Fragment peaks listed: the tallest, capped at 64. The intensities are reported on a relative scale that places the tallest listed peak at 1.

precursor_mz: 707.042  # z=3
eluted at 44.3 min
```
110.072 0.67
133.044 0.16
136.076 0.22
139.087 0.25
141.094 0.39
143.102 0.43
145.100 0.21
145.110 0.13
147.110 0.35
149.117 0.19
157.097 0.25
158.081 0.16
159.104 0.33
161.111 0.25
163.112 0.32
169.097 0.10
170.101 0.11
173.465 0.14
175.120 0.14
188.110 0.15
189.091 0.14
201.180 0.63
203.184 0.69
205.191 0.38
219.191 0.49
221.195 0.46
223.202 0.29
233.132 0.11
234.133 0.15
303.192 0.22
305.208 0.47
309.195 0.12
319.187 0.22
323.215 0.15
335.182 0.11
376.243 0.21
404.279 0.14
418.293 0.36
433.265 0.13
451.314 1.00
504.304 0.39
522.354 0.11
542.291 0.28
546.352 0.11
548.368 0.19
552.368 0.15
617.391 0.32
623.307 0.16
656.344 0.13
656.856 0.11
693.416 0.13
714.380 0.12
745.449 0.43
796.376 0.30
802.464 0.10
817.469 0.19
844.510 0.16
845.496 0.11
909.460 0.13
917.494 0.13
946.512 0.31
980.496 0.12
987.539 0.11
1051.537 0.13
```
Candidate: [iTRAQ8plex]-AGALQVC[Carbamidomethyl]PTDSYTK[iTRAQ8plex] (very strong)
Modifications: an iTRAQ 8-plex tag on the N-terminus, carbamidomethylation on C7 and an iTRAQ 8-plex tag on K14
Formula: C78[13C]14H151N23[15N]2O29S
Bonds covered: 10 of 13
Observed mass: 2118.104 Da
Order taken from the database: C7-T9, S11-Y12
Peak identities:
y1	451.314
y2	552.368
y4	802.464
y5	917.494
b1	376.243
b2	433.265
b3	504.304
b4	617.391
b5	745.449
b6	844.510
b7-NH3	987.539
imm. C(cam)	133.044
imm. Y	136.076

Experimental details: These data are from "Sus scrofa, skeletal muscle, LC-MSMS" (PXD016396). The specimen is from Sus scrofa domesticus. Experimental condition: run type: fraction series; strain: Duroc x Landrace x Large White crossbred; material: longissimus dorsi skeletal muscle; multiplexed diets: control (1.31% lysine), lysine deficiency (0.83% lysine), lysine rescue, pooled reference; fraction: 14. The enzyme used for digestion was trypsin. Peptides were fragmented with HCD and the spectra were recorded on Orbitrap Fusion.